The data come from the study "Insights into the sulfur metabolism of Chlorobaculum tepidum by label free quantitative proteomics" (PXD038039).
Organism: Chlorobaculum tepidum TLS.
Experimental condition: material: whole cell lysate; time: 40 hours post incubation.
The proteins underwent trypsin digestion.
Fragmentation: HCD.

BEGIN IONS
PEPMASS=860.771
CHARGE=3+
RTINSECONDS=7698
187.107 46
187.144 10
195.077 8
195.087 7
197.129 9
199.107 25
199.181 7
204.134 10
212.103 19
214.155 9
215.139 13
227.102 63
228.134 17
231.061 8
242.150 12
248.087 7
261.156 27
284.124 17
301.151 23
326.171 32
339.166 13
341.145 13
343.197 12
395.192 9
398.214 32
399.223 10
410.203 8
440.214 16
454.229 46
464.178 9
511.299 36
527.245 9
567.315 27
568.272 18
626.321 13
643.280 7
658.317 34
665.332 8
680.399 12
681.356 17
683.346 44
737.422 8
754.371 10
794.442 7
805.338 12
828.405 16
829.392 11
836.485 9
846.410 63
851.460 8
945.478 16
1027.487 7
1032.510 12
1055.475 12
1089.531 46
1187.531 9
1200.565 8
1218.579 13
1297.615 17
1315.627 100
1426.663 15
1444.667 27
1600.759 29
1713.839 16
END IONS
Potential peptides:
* SVNPEVQIIGVEPEGSVYGDLHGGK	99%
PTMs: none
Theoretical neutral mass: 2579.2867 Da
Intensity explained: 80%
Bonds covered: 18 of 24
From protein: Cysteine synthase/cystathionine beta-synthase family protein (CT1921, Q8KB68)
Residues: 193-217
Organism: Chlorobaculum tepidum
Order taken from the database: S1-V2, P4-E5, V6-Q7, G10-V11, G19-D20, G24-K25
Peak annotations: 204.134 -> y2 +GK | 261.156 -> y3 +G | 398.214 -> y4 +H | 511.299 -> y5 +L | 683.346 -> y7 +GD | 846.410 -> y8 +Y | 945.478 -> y9 +V | 1032.510 -> y10 +S | 1089.531 -> y11 +G | 1218.579 -> y12 +E | 1315.627 -> y13 +P | 658.317 -> y13^2 | 1444.667 -> y14 +E | 1600.759 -> y16 +GV | 1713.839 -> y17 +I | 187.107 -> b2 +SV | 301.151 -> b3 +N | 527.245 -> b5 +PE | 754.371 -> b7 +VQ | 665.332 -> y7-H2O | 828.405 -> y8-H2O | 1200.565 -> y12-H2O | 1297.615 -> y13-H2O | 1426.663 -> y14-H2O | 284.124 -> b3-NH3 | 195.087 -> int HG | 199.107 -> int PE-CO | 212.103 -> int NP | 214.155 -> int QI-CO | 227.102 -> int PE | 228.134 -> int VQ | 242.150 -> int QI | 326.171 -> int PEV | 341.145 -> int NPE | 399.223 -> int IGVE | 440.214 -> int VNPE | 454.229 -> int PEVQ | 567.315 -> int PEVQI | 680.399 -> int PEVQII